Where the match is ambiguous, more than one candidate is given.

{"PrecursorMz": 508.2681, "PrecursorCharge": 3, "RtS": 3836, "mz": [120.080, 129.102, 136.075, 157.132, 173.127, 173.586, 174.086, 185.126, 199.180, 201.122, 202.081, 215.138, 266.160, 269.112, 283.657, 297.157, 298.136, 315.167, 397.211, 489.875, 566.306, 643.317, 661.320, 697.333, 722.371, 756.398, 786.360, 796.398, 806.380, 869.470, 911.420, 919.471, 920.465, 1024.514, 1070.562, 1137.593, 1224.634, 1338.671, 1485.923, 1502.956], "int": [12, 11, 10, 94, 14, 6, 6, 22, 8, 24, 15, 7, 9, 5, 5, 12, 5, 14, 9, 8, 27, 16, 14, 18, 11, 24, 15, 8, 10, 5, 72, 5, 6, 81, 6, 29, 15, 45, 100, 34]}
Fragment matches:
| m/z | ion |
|---|---|
| 269.112 | y2 |
| 397.211 | y3 |
| 697.333 | y5 |
| 796.398 | y6 |
| 911.420 | y7 |
| 1024.514 | y8 |
| 1137.593 | y9 |
| 1224.634 | y10 |
| 1338.671 | y11 |
| 185.126 | b2 |
| 661.320 | y11-NH3^2+ |
| 157.132 | a2 |
| 173.127 | SI-CO internal |
| 174.086 | NS-CO internal |
| 201.122 | SI internal |
| 202.081 | NS internal |
| 266.160 | HK internal |
| 297.157 | LNS-H2O internal |
| 315.167 | LNS internal |
| 136.075 | immonium Y |
Hits:
#1 ALNSIIDVYHKYS, probability 0.99
Mods: none
Formula: C70H107N17O21
Calculated mass: 1521.7827 Da
Precursor error: -0.2 ppm
From protein: Protein S100-A8 (S100A8, P05109)
Specificity: one end was not made by the enzyme
Order taken from the database: A1-L2, Y9-H10, Y12-S13

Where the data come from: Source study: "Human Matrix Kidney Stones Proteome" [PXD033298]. Sample organism: Homo sapiens. Proteomic characterisation of human kidney matrix stones to describe their protein composition. Three stones from patients with nephrolithiasis were each analysed in up to three technical replicate LC-MS/MS runs, without a comparison group. Experimental condition: material: kidney matrix stone; clinical group: nephrolithiasis; extract: guanidine HCl/EDTA protein extract, tryptic digest. Cleavage enzyme: trypsin. The measurements were made on Orbitrap Fusion.